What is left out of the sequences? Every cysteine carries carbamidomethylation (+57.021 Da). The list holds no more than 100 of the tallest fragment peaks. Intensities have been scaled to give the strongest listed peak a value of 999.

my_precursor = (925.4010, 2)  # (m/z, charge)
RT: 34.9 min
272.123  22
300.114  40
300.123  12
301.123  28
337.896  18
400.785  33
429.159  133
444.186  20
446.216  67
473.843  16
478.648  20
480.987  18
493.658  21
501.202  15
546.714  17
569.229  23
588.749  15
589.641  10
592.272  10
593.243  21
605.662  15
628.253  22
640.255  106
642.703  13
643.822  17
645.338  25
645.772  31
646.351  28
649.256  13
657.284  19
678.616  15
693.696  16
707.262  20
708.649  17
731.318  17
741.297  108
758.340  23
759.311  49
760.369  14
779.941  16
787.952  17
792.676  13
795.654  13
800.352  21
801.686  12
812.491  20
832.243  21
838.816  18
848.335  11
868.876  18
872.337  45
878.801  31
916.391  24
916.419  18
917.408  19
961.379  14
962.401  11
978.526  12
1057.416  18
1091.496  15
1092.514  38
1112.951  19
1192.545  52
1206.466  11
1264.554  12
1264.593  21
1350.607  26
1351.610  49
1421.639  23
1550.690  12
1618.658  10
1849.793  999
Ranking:
  (ac)-ADAEASATMADEAKPDSK [90%]
Calculated mass: 1848.8047 Da | Backbone bonds with an ion: 8 of 17 | Organism: Bos taurus | Measured neutral mass: 1848.787 Da | Order not shown by the fragments: D2-A3, S6-A7, M9-A10, D11-K14, P15-K18
What each peak is:
446.216,y4
1091.496,y10
1192.545,y11
1350.607,y13
1421.639,y14
1550.690,y15
868.876,y17++
300.123,b3
429.159,b4
759.311,b8
961.379,b10
569.229,b6-H2O
640.255,b7-H2O
741.297,b8-H2O
872.337,b9-H2O
272.123,a3
731.318,a8
916.391,p-H2O++
1849.793,p

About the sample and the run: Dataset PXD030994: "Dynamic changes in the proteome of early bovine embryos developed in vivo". The sample derives from Bos taurus. Conditions of this sample: strain: Holstein (donor dams); material: pooled embryos; setting: developed in vivo; time: blastocyst. Digest: trypsin. These spectra were measured on timsTOF Pro.